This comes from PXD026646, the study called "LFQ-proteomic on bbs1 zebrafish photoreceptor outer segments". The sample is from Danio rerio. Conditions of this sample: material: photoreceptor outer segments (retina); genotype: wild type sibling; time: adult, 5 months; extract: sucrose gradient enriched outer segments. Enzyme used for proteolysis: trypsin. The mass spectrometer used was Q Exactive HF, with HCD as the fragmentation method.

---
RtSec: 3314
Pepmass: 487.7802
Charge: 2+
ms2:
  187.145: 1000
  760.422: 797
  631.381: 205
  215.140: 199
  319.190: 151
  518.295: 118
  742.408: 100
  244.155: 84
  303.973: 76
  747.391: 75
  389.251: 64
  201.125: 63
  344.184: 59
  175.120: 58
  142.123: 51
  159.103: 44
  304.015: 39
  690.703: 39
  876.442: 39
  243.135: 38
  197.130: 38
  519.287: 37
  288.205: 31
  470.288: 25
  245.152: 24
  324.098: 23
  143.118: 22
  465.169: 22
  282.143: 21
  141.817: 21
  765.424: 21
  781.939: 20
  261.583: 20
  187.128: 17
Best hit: TIEIETLR
Certainty: 0.99
Modified residues: none
Calculated monoisotopic mass: 973.5444 Da
Precursor error: +1.5 ppm
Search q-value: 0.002
Protein: Internexin neuronal intermediate filament protein, alpha a (inaa, A2ATX5)
Precursor neutral mass: 973.546 Da
Peaks accounted for: y1 175.120 | a2 187.145 | b2-H2O 197.130 | b2 215.140 | int IE 243.135 | y2 288.205 | b3 344.184 | y3 389.251 | y4 518.295 | y5 631.381 | y6-H2O 742.408 | y6 760.422